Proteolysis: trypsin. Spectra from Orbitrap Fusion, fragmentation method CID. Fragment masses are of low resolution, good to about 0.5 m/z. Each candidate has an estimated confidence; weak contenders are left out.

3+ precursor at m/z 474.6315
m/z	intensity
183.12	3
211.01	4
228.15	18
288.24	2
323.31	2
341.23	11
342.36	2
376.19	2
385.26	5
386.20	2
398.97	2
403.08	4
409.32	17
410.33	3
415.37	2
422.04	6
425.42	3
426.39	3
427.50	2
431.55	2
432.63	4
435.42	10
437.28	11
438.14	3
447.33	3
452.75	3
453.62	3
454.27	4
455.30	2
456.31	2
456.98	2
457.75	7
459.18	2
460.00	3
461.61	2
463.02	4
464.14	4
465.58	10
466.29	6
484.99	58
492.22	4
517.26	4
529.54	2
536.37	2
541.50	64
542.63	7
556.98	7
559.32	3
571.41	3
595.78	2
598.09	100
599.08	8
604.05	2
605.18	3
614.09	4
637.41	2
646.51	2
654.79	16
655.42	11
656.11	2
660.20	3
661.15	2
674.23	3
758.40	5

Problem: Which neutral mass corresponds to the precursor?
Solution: First m/z − 1.00728, then × 3: 1420.873 Da.

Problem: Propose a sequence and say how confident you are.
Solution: LNLLVNALGKNPR
Certainty: 99%
Alternative assignments: n/a

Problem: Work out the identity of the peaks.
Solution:
228.15	b2
341.23	b3
435.42	y8++
437.28	b4-NH3 or y12+++
454.27	b4
484.99	y9++
541.50	y10++
571.41	y5
598.09	y11++
654.79	y12++

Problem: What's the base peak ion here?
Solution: The ion y11++ gives the peak at m/z 598.09; it corresponds to the last 11 residues (LLVNALGKNPR), charge 2+.